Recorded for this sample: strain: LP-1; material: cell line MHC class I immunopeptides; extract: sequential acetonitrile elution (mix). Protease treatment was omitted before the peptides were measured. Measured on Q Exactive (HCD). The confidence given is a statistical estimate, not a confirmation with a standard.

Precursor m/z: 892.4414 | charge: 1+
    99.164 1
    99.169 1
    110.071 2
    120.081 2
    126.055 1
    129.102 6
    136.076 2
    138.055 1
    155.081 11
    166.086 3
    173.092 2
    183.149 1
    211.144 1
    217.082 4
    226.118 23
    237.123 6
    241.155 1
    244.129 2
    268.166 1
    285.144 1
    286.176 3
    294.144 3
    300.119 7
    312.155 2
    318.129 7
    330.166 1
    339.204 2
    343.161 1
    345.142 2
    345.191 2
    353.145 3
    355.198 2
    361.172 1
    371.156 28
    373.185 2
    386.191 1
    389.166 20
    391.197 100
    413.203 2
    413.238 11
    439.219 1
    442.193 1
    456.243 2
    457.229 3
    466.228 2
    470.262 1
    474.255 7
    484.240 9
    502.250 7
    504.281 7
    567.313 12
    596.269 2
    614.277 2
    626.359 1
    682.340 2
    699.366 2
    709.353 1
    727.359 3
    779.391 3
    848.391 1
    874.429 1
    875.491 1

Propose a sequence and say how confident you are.
#1 SETALPGAF - very high

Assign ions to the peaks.
120.08 immonium F | 155.08 int(PG) | 166.09 y_1 | 173.09 int(TA) | 183.15 int(LP-28) | 211.14 int(LP) | 217.08 b_2 | 226.12 int(PGA) | 237.12 y_2 | 268.17 int(LPG) | 286.18 int(TAL) | 294.14 y_3 | 318.13 b_3 | 339.20 int(ALPG) | 361.17 a_4 | 371.16 b_4-18 | 373.19 y_4-18 | 389.17 b_4 | 391.20 y_4 | 474.26 a_5 | 484.24 b_5-18 | 502.25 b_5 | 504.28 y_5 | 699.37 a_8 | 709.35 b_8-18 | 727.36 b_8 | 874.43 precursor-18

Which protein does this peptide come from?
Myosin-9 (MYH9, P35579), residues 628 to 636.

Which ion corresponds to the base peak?
You are looking at y_4 at m/z 391.197, which corresponds to the last 4 residues (PGAF), charge 1+.

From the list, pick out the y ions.
y1, y2, y3, y4 and y5.